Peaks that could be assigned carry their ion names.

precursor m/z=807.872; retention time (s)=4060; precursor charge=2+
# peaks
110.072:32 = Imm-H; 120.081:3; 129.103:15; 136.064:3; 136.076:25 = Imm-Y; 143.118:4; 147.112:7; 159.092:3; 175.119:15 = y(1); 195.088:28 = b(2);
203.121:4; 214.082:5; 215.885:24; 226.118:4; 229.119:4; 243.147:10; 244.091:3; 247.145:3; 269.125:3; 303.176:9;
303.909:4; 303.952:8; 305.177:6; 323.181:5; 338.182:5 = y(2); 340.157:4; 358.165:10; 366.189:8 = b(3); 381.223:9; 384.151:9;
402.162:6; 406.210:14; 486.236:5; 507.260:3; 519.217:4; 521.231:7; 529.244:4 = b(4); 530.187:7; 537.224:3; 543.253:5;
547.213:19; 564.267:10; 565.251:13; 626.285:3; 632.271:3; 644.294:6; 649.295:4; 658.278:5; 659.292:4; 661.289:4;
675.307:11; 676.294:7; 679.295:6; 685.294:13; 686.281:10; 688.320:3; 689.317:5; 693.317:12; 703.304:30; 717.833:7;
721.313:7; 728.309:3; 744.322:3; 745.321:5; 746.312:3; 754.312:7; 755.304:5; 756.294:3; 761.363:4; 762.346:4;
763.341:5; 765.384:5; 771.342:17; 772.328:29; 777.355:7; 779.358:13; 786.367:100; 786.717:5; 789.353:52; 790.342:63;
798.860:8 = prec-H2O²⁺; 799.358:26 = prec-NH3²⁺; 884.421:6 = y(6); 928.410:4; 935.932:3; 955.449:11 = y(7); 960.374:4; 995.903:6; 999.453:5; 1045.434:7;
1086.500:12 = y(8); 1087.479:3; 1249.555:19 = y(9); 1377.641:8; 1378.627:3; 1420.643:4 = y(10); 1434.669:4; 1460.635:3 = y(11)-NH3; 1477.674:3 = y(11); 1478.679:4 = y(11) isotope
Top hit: HGK[Carbamyl]YMAC[Carbamidomethyl]C[Carbamidomethyl]LLYR
Reliability: about even
Other candidates: [Carbamyl]-HGKYMAC[Carbamidomethyl]C[Carbamidomethyl]LLYR (less likely)
Same sequence; the site is what is uncertain.

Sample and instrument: The specimen is from Mus musculus. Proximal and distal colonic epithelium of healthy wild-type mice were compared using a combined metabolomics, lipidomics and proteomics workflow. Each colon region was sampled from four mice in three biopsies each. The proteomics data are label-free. Recorded for this sample: genotype: wild type; health: healthy. Protease for the digest: trypsin. Run on Q Exactive HF-X, fragmented with HCD.